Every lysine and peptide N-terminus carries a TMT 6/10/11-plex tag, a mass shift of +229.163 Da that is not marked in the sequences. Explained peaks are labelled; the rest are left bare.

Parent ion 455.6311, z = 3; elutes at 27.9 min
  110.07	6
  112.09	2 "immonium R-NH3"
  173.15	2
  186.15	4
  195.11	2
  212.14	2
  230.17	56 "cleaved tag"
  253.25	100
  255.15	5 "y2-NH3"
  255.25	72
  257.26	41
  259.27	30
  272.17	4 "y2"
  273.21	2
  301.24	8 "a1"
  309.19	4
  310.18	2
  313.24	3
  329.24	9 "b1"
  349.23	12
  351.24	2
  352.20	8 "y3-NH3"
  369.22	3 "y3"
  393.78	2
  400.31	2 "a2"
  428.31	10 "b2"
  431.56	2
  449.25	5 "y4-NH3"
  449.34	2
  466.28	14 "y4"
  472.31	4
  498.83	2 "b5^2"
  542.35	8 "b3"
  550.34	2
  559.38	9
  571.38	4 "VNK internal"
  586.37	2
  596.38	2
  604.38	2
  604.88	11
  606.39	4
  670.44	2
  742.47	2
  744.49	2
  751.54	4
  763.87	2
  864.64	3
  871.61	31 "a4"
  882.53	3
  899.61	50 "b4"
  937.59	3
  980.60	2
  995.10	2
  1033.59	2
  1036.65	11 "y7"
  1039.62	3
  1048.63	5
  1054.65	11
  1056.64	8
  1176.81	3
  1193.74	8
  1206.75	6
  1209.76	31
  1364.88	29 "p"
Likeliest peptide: VVNKPPPR
Assignment confidence: confident
Modifications: only the fixed ones | Molecular formula: C57[13C]8H111N15[15N]2O14 | Theoretical neutral mass: 1363.8705 Da | Error: +0.7 ppm | Bond coverage: 6 of 7 | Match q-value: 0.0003 | Order not shown by the fragments: P7-R8

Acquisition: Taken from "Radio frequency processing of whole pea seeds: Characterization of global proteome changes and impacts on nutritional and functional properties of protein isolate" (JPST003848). Sample source (organism): Lathyrus oleraceus subsp. oleraceus. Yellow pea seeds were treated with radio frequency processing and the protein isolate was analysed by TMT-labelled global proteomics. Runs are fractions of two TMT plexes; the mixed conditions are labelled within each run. Recorded for this sample: material: seed protein isolate. Protease: trypsin. Analysis was carried out on Q Exactive.